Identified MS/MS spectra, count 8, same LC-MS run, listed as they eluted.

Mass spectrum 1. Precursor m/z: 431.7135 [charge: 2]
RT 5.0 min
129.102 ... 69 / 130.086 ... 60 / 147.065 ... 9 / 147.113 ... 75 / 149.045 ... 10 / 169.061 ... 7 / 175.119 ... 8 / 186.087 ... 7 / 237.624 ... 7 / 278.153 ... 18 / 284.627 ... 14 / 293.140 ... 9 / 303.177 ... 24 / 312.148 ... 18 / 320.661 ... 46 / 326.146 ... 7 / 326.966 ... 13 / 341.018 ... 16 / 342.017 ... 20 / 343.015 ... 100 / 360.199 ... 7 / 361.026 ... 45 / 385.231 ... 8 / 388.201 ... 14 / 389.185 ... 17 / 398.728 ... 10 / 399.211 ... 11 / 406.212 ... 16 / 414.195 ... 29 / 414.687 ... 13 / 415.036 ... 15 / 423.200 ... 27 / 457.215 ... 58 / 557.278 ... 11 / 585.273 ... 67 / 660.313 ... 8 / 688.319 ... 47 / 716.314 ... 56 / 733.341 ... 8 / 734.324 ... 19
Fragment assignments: 147.113 = y1, 278.153 = y2, 406.212 = y3, 186.087 = b2, 457.215 = b4, 585.273 = b5, 293.140 = b5^2, 716.314 = b6, 129.102 = y1-H2O, 130.086 = y1-NH3, 388.201 = y3-H2O, 389.185 = y3-NH3, 660.313 = y5-NH3, 169.061 = b2-NH3, 284.627 = b5-NH3^2, 557.278 = a5, 688.319 = a6, 423.200 = parent-NH3^2
Proposed sequence: GQRDQMK, 95%
Mass error: -0.3 ppm
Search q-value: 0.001

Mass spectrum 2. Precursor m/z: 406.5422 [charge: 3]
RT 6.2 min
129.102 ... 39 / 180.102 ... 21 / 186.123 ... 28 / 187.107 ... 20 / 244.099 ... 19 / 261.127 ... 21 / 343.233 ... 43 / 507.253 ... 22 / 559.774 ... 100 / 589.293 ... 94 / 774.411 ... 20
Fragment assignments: 589.293 = y5, 774.411 = y7, 559.774 = y10^2, 187.107 = b2, 507.253 = y9-H2O^2, 186.123 = internal-GK
Proposed sequence: VSQEGKPSETR, 90%
Mass error: -0.0 ppm
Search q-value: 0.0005

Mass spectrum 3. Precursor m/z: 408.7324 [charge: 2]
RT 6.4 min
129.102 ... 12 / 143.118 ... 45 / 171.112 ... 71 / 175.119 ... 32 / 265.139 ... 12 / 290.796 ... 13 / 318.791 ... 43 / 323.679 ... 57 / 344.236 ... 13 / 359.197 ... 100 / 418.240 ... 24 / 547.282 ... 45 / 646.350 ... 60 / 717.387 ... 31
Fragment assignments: 175.119 = y1, 418.240 = y3, 547.282 = y4, 646.350 = y5, 323.679 = y5^2, 717.387 = y6, 359.197 = y6^2, 171.112 = b2, 265.139 = y4-H2O^2, 143.118 = a2
Proposed sequence: VAVEKDR, 99%
Mass error: +0.2 ppm
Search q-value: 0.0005

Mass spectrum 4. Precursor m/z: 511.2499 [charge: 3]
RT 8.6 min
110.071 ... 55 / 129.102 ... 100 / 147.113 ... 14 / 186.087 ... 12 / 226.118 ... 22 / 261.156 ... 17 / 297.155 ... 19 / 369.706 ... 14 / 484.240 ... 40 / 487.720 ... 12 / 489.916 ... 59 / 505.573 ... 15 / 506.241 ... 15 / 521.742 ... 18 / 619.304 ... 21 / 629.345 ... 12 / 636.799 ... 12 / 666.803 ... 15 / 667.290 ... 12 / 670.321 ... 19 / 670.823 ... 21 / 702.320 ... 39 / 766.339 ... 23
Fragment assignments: 147.113 = y1, 261.156 = y2, 619.304 = y5, 766.339 = y6, 487.720 = y8^2, 666.803 = y11^2, 702.320 = y12^2, 629.345 = b6, 521.742 = b9^2, 129.102 = y1-H2O, 670.321 = y12-CH4SO^2, 297.155 = b3-NH3, 489.916 = parent-CH4SO^3, 505.573 = parent-NH3^3, 186.087 = internal-AN, 110.071 = imm(H), 670.823 = y12-CH4SO^2 13C
Proposed sequence: KANMLAHM[+15.9949]ETQNK, 99%
Mass error: -0.3 ppm
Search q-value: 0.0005

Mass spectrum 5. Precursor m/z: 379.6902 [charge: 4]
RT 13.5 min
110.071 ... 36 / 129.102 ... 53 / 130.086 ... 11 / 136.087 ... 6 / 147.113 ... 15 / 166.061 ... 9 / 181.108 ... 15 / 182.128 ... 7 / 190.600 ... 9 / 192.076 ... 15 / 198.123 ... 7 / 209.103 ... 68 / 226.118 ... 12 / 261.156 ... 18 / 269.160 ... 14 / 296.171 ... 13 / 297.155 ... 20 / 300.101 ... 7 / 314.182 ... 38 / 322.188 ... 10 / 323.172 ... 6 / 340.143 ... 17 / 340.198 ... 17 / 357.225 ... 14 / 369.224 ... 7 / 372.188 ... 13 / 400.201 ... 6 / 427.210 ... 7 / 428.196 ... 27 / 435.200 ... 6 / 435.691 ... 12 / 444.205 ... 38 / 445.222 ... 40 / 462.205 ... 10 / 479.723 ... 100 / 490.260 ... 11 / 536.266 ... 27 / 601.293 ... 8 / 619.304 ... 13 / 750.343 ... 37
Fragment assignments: 147.113 = y1, 261.156 = y2, 490.260 = y4, 619.304 = y5, 750.343 = y6, 444.205 = y7^2, 479.723 = y8^2, 536.266 = y9^2, 314.182 = b3, 445.222 = b4, 129.102 = y1-H2O, 130.086 = y1-NH3, 372.188 = y3-NH3, 601.293 = y5-H2O, 435.200 = y7-H2O^2, 435.691 = y7-NH3^2, 182.128 = b2-H2O, 296.171 = b3-H2O, 297.155 = b3-NH3, 427.210 = b4-H2O, 428.196 = b4-NH3, 181.108 = internal-AH-CO, 209.103 = internal-AH, 322.188 = internal-LAH, 340.143 = internal-AHM, 110.071 = imm(H)
Proposed sequence: KANMLAHMETQNK, 99%
Mass error: -1.1 ppm
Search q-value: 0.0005

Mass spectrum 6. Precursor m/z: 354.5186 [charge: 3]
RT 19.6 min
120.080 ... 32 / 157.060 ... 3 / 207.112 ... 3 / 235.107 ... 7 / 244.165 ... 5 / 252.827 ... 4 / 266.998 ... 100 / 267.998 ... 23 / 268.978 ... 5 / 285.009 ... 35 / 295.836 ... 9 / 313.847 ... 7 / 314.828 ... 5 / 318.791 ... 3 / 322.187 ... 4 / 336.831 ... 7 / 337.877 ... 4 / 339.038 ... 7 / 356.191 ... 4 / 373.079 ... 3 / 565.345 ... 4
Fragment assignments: 244.165 = y2, 565.345 = y5, 235.107 = b2, 207.112 = a2, 120.080 = imm(F)
Proposed sequence: FSDFALHPK, 90%
Mass error: -0.2 ppm
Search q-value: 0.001

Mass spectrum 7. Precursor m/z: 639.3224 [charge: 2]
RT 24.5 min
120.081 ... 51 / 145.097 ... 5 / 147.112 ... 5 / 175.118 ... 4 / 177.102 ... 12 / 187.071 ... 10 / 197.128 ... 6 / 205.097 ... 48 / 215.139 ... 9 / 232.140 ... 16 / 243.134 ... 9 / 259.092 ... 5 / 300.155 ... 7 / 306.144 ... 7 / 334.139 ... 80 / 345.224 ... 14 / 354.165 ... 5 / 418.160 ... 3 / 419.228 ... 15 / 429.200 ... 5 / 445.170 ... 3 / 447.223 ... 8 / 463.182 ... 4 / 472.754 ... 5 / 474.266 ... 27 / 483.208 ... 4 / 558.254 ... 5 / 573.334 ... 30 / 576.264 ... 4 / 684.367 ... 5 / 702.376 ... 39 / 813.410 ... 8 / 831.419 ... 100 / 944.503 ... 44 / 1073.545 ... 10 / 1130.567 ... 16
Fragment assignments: 175.118 = y1, 232.140 = y2, 345.224 = y3, 474.266 = y4, 573.334 = y5, 702.376 = y6, 831.419 = y7, 944.503 = y8, 472.754 = y8^2, 1073.545 = y9, 1130.567 = y10, 205.097 = b2, 334.139 = b3, 447.223 = b4, 576.264 = b5, 684.367 = y6-H2O, 813.410 = y7-H2O, 558.254 = b5-H2O, 177.102 = a2, 306.144 = a3, 419.228 = a4, 187.071 = internal-GE, 215.139 = internal-EI-CO, 243.134 = internal-EI, 259.092 = internal-EE, 300.155 = internal-GEI, 429.200 = internal-GEIE, 120.081 = imm(F)
Proposed sequence: FGEIEEVELGR, 99%
Mass error: +0.2 ppm
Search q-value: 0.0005

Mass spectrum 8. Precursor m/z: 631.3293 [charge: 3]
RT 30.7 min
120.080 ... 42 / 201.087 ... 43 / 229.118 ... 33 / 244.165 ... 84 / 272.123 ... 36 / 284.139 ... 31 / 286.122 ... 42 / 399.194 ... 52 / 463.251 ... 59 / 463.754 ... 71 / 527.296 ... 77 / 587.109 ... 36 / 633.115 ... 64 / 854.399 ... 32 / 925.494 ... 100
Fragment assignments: 244.165 = y2, 527.296 = y4, 925.494 = y8, 463.251 = y8^2, 201.087 = b2, 272.123 = b3, 854.399 = b11, 284.139 = internal-PW, 286.122 = internal-PGM
Proposed sequence: AEAAPAATGGGIPGMLPWPK, 90%
Mass error: -0.1 ppm
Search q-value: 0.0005

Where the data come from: Sample source (organism): Escherichia coli. enzyme=trypsin. Instrument = Orbitrap Astral.